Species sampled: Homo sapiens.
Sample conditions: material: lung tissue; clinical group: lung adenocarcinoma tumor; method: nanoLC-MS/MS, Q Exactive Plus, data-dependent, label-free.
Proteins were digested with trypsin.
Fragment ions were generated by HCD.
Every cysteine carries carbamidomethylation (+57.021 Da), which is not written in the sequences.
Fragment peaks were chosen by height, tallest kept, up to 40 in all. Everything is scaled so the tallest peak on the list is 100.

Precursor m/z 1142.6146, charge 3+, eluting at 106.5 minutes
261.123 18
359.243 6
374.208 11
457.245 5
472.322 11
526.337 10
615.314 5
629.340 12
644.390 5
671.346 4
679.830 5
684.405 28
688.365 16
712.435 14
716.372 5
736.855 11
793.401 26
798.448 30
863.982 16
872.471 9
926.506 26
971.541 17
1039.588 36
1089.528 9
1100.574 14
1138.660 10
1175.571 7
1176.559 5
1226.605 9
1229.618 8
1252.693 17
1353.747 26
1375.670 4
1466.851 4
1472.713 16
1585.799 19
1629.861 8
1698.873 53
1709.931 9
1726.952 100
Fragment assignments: 261.12 -> internal PY; 359.24 -> y3; 374.21 -> internal IPY; 472.32 -> y4; 526.34 -> b5; 615.31 -> b11^2; 679.83 -> b12^2; 684.41 -> y6; 688.37 -> internal PYITNV; 712.44 -> b7; 736.86 -> b13^2; 793.40 -> b14^2; 798.45 -> y7; 863.98 -> y15^2; 872.47 -> b8; 926.51 -> y8; 971.54 -> b9; 1039.59 -> y9; 1100.57 -> b10; 1138.66 -> y10; 1229.62 -> b11; 1252.69 -> y11; 1353.75 -> y12; 1466.85 -> y13; 1472.71 -> b13; 1585.80 -> b14; 1698.87 -> b15; 1709.93 -> y15-17; 1726.95 -> y15
Plausible peptides: {"KGQVLSVCVEEENIIPYITNVLQNPDLALR picked at isotope +1": 0.90}
Formula: C151H250N40O48S
Matched intensity: 89%
From protein: Clathrin heavy chain 1 (CLTC, Q00610)
Location: 321-350
Protein's organism: Homo sapiens
Neutral mass: 3424.822 Da (M+1 peak)
Order not shown by the fragments: K1-L5, S6-V7, P16-Y17, P25-D26, A28-R30